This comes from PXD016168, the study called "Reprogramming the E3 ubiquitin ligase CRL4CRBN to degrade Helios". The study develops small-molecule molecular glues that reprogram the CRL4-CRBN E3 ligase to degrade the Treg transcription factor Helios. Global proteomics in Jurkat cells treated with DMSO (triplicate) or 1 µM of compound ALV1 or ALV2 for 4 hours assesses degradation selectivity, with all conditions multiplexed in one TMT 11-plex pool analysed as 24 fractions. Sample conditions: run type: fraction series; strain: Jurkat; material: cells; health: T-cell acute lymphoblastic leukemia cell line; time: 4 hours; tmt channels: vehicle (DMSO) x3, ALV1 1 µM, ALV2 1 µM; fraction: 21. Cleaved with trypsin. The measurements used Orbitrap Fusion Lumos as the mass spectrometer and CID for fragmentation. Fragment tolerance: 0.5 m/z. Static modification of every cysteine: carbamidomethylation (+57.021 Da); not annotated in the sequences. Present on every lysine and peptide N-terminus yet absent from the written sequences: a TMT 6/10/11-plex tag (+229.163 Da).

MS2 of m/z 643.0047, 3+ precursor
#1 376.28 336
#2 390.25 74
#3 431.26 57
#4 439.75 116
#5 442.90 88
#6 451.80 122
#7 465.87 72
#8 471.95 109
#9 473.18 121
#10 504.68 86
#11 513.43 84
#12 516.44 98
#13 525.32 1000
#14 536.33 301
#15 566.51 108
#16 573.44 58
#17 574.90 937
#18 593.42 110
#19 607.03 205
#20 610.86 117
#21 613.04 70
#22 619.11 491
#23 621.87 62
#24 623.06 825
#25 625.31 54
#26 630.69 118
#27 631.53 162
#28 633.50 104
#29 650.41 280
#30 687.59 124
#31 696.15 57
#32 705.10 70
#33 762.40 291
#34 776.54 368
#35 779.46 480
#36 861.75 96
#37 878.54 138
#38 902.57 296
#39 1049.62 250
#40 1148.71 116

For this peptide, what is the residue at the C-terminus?
Residue: lysine (K).

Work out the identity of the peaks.
| m/z | ion |
|---|---|
| 376.28 | y1 +K |
| 536.33 | y2 +C |
| 650.41 | y3 +N |
| 779.46 | y4 +E |
| 390.25 | y4 2+ |
| 878.54 | y5 +V |
| 439.75 | y5 2+ |
| 513.43 | y6 2+ +F |
| 573.44 | b3 +ETL |
| 902.57 | b6 +NSQ |
| 451.80 | b6 2+ |
| 1049.62 | b7 +F |
| 525.32 | b7 2+ |
| 1148.71 | b8 +V |
| 574.90 | b8 2+ |
| 776.54 | b11 2+ +ENC |
| 762.40 | y4-NH3 |
| 442.90 | b6-H2O 2+ |
| 516.44 | b7-H2O 2+ |
| 687.59 | b10-H2O 2+ or b4 |

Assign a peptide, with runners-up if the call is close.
{"ETLNSQFVENCK": 0.99}